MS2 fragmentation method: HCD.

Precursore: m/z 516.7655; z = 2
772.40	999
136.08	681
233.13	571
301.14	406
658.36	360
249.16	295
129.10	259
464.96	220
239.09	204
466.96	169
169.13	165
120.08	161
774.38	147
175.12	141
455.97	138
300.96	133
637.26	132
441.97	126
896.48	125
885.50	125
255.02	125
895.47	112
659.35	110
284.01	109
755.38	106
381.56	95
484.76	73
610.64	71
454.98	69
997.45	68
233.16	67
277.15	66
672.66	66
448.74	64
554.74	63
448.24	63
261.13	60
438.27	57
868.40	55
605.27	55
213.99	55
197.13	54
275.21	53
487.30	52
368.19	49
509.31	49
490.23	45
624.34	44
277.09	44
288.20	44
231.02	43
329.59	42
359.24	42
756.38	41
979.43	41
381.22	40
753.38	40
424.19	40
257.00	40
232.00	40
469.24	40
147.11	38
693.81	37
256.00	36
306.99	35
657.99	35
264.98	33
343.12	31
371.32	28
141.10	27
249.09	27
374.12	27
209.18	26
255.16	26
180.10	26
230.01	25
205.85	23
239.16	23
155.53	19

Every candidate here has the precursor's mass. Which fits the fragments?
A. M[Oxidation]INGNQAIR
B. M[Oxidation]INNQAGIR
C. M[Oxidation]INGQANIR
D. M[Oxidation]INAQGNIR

Option A: M[Oxidation]INGNQAIR. b and y ions matched: 8 for A, 6 for B, 6 for C and 6 for D.

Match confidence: secure
Fragment matches:
- y7+, 772.40
- a2+, 233.13
- y6+, 658.36
- y1+, 175.12
- y8+, 885.50
- y7-NH3+, 755.38
- prec-CH4SO++, 484.76
- b2+, 261.13
- b2-CH4SO+, 197.13
- y4+, 487.30
- y2+, 288.20
- y3+, 359.24